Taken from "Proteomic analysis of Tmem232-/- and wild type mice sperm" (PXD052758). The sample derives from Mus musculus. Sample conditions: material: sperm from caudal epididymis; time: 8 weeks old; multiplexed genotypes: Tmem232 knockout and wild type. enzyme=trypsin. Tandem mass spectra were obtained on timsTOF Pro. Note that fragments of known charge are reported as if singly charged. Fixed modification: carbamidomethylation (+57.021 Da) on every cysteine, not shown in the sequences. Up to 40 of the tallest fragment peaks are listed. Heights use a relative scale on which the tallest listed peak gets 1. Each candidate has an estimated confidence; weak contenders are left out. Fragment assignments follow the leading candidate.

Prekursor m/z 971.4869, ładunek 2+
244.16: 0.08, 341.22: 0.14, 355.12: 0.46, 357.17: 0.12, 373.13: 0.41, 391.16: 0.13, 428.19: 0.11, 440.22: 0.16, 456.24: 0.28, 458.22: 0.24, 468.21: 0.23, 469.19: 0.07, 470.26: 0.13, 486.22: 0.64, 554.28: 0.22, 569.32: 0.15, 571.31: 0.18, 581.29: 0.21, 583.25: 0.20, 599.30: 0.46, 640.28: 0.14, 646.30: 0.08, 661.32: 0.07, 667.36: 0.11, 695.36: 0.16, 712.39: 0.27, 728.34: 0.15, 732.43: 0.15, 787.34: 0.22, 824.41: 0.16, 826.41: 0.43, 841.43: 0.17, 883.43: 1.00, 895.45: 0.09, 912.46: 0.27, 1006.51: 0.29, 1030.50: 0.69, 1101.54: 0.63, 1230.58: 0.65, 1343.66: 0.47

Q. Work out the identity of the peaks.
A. 244.16 -> y(2); 456.24 -> y(4); 569.32 -> y(5); 826.41 -> y(7); 883.43 -> y(8); 1030.50 -> y(9); 1101.54 -> y(10); 1230.58 -> y(11); 1343.66 -> y(12); 373.13 -> b(3); 486.22 -> b(4); 599.30 -> b(5); 712.39 -> b(6); 841.43 -> b(7); 912.46 -> b(8); 355.12 -> b(3)-H2O; 468.21 -> b(4)-H2O; 469.19 -> b(4)-NH3; 581.29 -> b(5)-H2O; 695.36 -> b(6)-NH3; 824.41 -> b(7)-NH3; 895.45 -> b(8)-NH3; 458.22 -> a(4); 571.31 -> a(5); 341.22 -> int NLL; 357.17 -> int ENL; 428.19 -> int GPCL; 470.26 -> int ENLL; 583.25 -> int PCLPD

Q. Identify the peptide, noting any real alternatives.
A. EENLLLEAFGPCLPDPK
Confidence: high
Other candidates: none